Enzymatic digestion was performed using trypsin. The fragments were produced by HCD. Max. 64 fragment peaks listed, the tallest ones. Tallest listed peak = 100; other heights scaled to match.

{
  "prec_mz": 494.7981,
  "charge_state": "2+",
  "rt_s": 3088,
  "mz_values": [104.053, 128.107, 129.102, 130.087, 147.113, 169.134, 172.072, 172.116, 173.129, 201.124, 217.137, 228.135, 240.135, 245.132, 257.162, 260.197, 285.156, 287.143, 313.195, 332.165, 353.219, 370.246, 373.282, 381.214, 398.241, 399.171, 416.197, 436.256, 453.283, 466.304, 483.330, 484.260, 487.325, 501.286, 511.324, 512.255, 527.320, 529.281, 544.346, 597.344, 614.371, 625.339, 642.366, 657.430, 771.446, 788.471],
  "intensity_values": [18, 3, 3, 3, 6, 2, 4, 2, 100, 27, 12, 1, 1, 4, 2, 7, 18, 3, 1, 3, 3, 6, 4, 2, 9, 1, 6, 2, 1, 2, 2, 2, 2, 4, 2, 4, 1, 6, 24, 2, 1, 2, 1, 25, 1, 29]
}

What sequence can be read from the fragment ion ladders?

The uncharged mass of the precursor at m/z 494.7981 (2+) is 987.582 Da.

y ions, from the C-terminus, starting at water plus a proton (19.018):
y1 147.113: +128.095 = K
y2 260.197: +113.084 = L/I
y3 373.282: +113.085 = L/I
y4 487.325: +114.043 = N
y5 544.346: +57.021 = G
y6 657.430: +113.084 = L/I
y7 788.471: +131.041 = M
From the last y ion to the intact peptide (MH+): 200.12 = a mass that would fit L/I + S, or T + V

b ions: N-terminus first, starting mass one proton (1.007):
b2 201.124: +200.117 = a mass that would fit L/I + S, or T + V
b3 332.165: +131.041 = M

Putting the steps together: <gap 200.117>MLGNLLK. This is not a full sequence. I and L are not distinguished.

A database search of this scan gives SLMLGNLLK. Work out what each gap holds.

Gap 200.117 -> SL (200.116)
Whole peptide: calculated 987.579 Da, measured 987.582.

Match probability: 99%
Assignments:
104.053 → imm. M
129.102 → y1-H2O+
130.087 → y1-NH3+
147.113 → y1+
172.072 → int(GN)
173.129 → a2+
201.124 → b2+
217.137 → int(LM-CO)
228.135 → int(NL)
245.132 → int(LM)
260.197 → y2+
285.156 → int(LGN)
332.165 → b3+
373.282 → y3+
398.241 → int(LGNL)
416.197 → int(MLGN)
484.260 → b5-H2O+
487.325 → y4+
527.320 → y5-NH3+
544.346 → y5+
657.430 → y6+
771.446 → y7-NH3+
788.471 → y7+